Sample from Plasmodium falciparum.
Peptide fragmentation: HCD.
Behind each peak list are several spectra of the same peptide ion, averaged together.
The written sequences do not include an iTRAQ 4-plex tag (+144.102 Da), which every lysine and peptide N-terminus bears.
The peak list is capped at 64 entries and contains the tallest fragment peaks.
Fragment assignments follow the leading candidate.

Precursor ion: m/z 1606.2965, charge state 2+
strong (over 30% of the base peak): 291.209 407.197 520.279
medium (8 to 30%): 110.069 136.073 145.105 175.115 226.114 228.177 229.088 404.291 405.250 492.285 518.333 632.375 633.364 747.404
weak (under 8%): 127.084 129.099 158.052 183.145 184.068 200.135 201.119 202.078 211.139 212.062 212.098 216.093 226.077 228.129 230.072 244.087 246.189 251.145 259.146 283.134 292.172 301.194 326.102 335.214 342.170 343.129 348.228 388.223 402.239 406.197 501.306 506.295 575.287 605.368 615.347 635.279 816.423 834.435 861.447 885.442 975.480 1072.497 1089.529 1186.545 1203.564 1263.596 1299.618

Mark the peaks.
136.07 is immonium Y, 145.11 is tag ion, 184.07 is NS-H2O internal, 200.14 is IN-CO internal, 202.08 is NS internal, 228.13 is IN internal, 229.09 is NN internal, 230.07 is ND internal, 291.21 is y1, 292.17 is b1, 342.17 is NNI internal, 343.13 is NNN internal, 404.29 is y2, 407.20 is b2, 492.29 is a3, 501.31 is y3-NH3, 518.33 is y3, 520.28 is b3, 605.37 is a4, 615.35 is b4-H2O, 632.38 is y4, 633.36 is b4, 747.40 is b5, 816.42 is b6-H2O, 834.44 is b6, 861.45 is y6, 975.48 is y7, 1072.50 is y8-NH3, 1089.53 is y8, 1186.55 is y9-NH3, 1203.56 is y9, 1263.60 is b10, 1299.62 is y10-NH3

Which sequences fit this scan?
FDIINSSNNNIQIYDINNNNDNNLK
Probability correct: 0.99